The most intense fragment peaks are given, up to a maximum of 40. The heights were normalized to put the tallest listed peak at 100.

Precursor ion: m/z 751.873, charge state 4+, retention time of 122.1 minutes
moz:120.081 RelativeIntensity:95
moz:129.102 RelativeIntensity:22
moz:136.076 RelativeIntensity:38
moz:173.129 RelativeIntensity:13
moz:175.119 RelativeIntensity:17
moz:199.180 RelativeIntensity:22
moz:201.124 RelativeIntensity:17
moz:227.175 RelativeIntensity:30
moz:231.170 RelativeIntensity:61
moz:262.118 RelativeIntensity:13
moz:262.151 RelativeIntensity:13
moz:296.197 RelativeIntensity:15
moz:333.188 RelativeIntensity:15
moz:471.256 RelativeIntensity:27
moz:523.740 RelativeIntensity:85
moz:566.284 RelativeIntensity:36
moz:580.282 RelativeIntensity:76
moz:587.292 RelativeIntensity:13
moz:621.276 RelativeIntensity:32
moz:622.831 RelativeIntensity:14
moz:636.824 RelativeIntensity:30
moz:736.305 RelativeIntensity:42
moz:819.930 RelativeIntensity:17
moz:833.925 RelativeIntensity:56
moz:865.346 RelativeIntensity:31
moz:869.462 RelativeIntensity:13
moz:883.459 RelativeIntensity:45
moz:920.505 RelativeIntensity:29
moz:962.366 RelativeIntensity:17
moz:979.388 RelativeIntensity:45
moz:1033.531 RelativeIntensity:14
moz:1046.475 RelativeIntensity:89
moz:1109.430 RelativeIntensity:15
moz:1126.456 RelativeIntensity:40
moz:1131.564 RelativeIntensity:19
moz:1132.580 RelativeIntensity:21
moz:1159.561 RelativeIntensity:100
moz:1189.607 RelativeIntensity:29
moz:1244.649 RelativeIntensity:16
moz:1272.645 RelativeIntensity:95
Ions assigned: 175.119 y1 +R, 262.151 y2 +S, 333.188 y3 +A, 621.276 y5 +C[Carbamidomethyl]Q, 736.305 y6 +D, 865.346 y7 +E, 979.388 y8 +N, 1126.456 y9 +F, 471.256 b4, 833.925 b15(2+), 883.459 b16(2+) +V, 962.366 y8-17, 1109.430 y9-17, 120.081 imm. F, 136.076 imm. Y
Top candidate: INKDPALDLGHSLEYVIFNEDC[Carbamidomethyl]QASR
Conf.: 90%
Alternatives: -
Formula: C130H202N36O44S | Monoisotopic mass: 3003.4396 Da | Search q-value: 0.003 | Observed mass: 3003.463 Da | Stretches of unproven order: I1-D4, P5-Y15, C22-Q23

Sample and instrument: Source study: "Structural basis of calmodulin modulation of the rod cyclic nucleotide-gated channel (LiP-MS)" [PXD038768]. In terms of species, the sample is from Bos taurus. Rod outer segments in LiP buffer, calmodulin titration, 5 min proteinase K or water, boiled, deoxycholate, TCEP/iodoacetamide, trypsin/Lys-C, C18 cleanup; Easy-nLC 1200 C18 120 min gradient, Orbitrap Exploris 480, 41-window DIA; pooled DDA for library. Sample details: material: rod outer segment membranes. Digestion protease: trypsin. Acquisition: HCD on Orbitrap Exploris 480.